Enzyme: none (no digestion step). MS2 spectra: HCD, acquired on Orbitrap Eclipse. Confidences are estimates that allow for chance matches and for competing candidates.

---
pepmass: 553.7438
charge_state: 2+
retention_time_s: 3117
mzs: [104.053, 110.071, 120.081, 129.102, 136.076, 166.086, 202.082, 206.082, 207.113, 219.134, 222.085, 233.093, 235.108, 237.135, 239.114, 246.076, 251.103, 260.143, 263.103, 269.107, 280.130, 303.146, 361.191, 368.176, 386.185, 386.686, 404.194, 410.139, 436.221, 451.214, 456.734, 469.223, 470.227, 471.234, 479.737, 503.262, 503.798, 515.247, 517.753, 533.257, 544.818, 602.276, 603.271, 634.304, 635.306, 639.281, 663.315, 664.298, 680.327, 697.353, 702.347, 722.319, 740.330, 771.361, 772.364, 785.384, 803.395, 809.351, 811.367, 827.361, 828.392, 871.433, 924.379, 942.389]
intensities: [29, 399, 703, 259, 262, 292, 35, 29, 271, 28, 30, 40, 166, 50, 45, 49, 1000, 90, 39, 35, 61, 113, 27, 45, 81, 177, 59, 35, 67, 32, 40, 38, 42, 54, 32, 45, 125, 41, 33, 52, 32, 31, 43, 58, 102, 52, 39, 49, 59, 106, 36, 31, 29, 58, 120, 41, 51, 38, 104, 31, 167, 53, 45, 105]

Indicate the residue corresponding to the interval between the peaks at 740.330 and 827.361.
The distance between the peaks is 87.031, which fits the residue mass of serine (S), 87.032.

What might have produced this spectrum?
DYMKTTSNF
Probability: 99%

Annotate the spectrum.
104.05 is immonium M, 120.08 is immonium F, 136.08 is immonium Y, 166.09 is y1, 202.08 is internal-SN, 251.10 is a2, 260.14 is internal-MK, 263.10 is y2-NH3, 280.13 is y2, 361.19 is internal-MKT, 410.14 is b3, 639.28 is b5, 680.33 is y6-NH3, 697.35 is y6, 722.32 is b6-H2O, 740.33 is b6, 809.35 is b7-H2O, 811.37 is y7-NH3, 827.36 is b7, 828.39 is y7, 924.38 is b8-NH3

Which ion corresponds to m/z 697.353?
mz=697.353; ion=y6; description=the last 6 residues (KTTSNF), charge 1+

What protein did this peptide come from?
Ribosome quality control complex subunit NEMF (NEMF, O60524), residues 234 to 242.